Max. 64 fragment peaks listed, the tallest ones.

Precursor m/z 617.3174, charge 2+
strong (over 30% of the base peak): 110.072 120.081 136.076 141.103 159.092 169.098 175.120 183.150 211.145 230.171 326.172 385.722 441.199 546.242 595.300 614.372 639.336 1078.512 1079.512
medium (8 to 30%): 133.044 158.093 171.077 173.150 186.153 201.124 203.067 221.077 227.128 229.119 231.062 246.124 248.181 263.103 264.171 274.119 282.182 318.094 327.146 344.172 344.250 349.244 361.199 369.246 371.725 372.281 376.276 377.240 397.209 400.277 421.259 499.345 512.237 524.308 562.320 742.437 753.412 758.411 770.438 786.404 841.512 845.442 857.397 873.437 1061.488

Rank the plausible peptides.
[TMT6plex]-FFN[Deamidated]FSWR (confidence 99%)

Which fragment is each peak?
120.08 -> imm. F, 158.09 -> y1-NH3, 159.09 -> imm. W, 175.12 -> y1, 230.17 -> tag ion, 344.17 -> y2-NH3, 349.24 -> a1, 361.20 -> y2, 377.24 -> b1, 524.31 -> b2, 595.30 -> y4, 639.34 -> b3, 758.41 -> a4, 786.40 -> b4, 845.44 -> a5, 857.40 -> y6, 873.44 -> b5

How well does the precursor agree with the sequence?
The error is +1.7 ppm, given a calculated m/z of 617.3163.

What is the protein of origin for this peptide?
Endothelin-converting enzyme 1 (Ece1, Q4PZA2), residues 536 to 542.

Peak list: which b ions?
b1, b2, b3, b4 and b5.